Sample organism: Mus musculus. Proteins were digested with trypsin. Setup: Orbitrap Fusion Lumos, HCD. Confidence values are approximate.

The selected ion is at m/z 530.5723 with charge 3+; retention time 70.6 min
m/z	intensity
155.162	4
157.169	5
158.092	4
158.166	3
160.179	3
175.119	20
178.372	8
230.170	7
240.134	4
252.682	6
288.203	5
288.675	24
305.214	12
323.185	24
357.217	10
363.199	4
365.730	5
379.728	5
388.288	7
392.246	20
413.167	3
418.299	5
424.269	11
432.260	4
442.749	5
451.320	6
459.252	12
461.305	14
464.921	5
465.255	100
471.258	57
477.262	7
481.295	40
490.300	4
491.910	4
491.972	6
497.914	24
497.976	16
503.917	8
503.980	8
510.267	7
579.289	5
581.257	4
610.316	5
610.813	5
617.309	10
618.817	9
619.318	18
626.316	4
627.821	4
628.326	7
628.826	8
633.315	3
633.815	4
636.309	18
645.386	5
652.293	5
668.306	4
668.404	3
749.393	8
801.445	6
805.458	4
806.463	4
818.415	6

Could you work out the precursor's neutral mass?
1588.695 Da, which is the difference m/z − 1.00728 multiplied by 3.

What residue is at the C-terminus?
Arginine, written R.

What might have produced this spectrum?
(tmtpro)-RDS(ph)LGS(ph)FSTR (prob. 98%)

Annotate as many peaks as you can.
158.09	y1-NH3
175.12	y1
288.68	b2 2+
305.21	tag ion
323.19	b3-H3PO4 2+
363.20	y3
379.73	b4-H3PO4 2+
497.91	parent-H3PO4 3+
510.27	y4
579.29	y5-H3PO4
636.31	y6-H3PO4
749.39	y7-H3PO4

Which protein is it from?
182 kDa tankyrase-1-binding protein (Tnks1bp1, P58871), residues 864 to 873.